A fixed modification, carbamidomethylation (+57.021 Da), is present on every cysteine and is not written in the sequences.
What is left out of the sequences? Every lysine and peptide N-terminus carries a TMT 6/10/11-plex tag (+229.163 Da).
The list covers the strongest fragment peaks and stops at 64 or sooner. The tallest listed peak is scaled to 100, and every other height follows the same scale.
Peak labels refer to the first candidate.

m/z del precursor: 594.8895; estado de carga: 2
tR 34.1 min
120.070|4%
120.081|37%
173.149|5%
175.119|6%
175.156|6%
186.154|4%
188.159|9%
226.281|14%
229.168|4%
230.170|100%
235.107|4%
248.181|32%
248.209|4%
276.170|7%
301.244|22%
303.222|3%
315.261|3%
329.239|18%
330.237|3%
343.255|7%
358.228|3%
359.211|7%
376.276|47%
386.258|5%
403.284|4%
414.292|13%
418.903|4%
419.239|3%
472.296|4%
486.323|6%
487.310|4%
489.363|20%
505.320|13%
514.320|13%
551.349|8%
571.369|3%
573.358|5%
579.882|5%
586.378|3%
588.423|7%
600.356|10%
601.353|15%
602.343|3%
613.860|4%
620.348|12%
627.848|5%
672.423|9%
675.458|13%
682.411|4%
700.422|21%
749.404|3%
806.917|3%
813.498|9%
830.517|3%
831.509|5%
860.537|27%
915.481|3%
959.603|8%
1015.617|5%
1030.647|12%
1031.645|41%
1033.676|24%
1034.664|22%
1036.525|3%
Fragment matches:
m/z 376.276: y1 +K
m/z 489.363: y2 +L
m/z 588.423: y3 +V
m/z 675.458: y4 +S
m/z 860.537: y6 +GQ
m/z 329.239: b1 +V
m/z 386.258: b2 +G
m/z 514.320: b3 +Q
m/z 601.353: b4 +S
m/z 700.422: b5 +V
m/z 813.498: b6 +L
m/z 682.411: b5-H2O
m/z 301.244: a1
m/z 486.323: a3
m/z 573.358: a4
m/z 672.423: a5
m/z 586.378: prec-NH3++
m/z 230.170: cleaved tag
Interpretation: VGQSVLK - 99%
Modified residues: only the fixed ones
Molecular formula: C48[13C]8H99N11[15N]2O14
Theoretical neutral mass: 1187.7644 Da
Mass error: +0.1 ppm
Intensity explained: 47%
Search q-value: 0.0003
Protein: Lysine-specific demethylase 3B (KDM3B, Q7LBC6)
Taxon: Homo sapiens

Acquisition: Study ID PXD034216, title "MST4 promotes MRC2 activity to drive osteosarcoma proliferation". The sample originates from Homo sapiens. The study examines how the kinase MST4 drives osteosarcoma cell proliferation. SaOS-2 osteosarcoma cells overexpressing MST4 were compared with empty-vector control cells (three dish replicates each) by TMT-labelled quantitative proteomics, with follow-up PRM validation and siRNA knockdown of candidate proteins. Cell pellets lysed in SDT buffer, FASP trypsin digestion, TMT 6-plex labelling, high-pH reverse-phase fractionation, nanoLC C18 separation, Orbitrap data-dependent top10 HCD acquisition in positive mode. Experimental condition: strain: SaOS-2; material: osteosarcoma cells; tmt mix: MST4 overexpression and empty vector control, three replicates each. The proteins were cleaved with trypsin. Fragmentation by HCD; spectra measured on Orbitrap Fusion.